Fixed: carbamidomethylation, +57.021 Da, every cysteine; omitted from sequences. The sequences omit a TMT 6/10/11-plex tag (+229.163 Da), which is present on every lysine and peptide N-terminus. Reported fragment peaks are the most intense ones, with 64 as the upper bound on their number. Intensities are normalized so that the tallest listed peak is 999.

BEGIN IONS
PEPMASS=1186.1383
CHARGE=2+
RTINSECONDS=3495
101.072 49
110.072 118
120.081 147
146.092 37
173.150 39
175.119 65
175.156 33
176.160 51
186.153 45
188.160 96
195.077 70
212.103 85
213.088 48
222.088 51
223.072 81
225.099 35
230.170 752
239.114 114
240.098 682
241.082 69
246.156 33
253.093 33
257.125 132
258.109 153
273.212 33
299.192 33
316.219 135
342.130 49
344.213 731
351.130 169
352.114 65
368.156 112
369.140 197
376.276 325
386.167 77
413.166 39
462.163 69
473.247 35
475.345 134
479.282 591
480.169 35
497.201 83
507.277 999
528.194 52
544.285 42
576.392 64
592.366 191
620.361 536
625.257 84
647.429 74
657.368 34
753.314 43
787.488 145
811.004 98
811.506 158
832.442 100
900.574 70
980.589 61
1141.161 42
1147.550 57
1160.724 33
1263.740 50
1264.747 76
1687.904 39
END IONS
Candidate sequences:
  NYIPDEADFLLGM[Oxidation]ATVK 0.99
PTMs: oxidation on M13 | Chemical formula: C102[13C]8H173N21[15N]2O32S | Calculated mass: 2370.2547 Da | Mass error: +3.1 ppm | Backbone bonds with an ion: 9 of 16 | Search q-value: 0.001 | Protein's organism: Mus musculus | Neutral mass: 2370.262 Da | Residues the ladder does not order: P4-D5, E6-D8, F9-M13
Peaks accounted for: Imm-F (120.081); internal-PD (213.088); intact tag (230.170); a1 (316.219); internal-PDE (342.130); b1 (344.213); y1 (376.276); internal-PDEA (413.166); y2 (475.345); a2 (479.282); b2 (507.277); internal-PDEAD (528.194); y3 (576.392); a3 (592.366); b3 (620.361); y4 (647.429); y6-64 (787.488); b5 (832.442); y7-64 (900.574); b8 (1147.550); y9-64 (1160.724); y14-64 (1687.904)

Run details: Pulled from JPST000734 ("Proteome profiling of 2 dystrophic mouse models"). This one is from Mus musculus. Sample conditions: strain: C57BL/6 background; material: tibialis anterior muscle; health: mixed: healthy and Duchenne muscular dystrophy models; multiplexed genotypes: wild type, mdx, mdx52 (3 mice each); fraction: IEF fraction 21. The protease here was trypsin. Instrument: Q Exactive; fragmentation: HCD.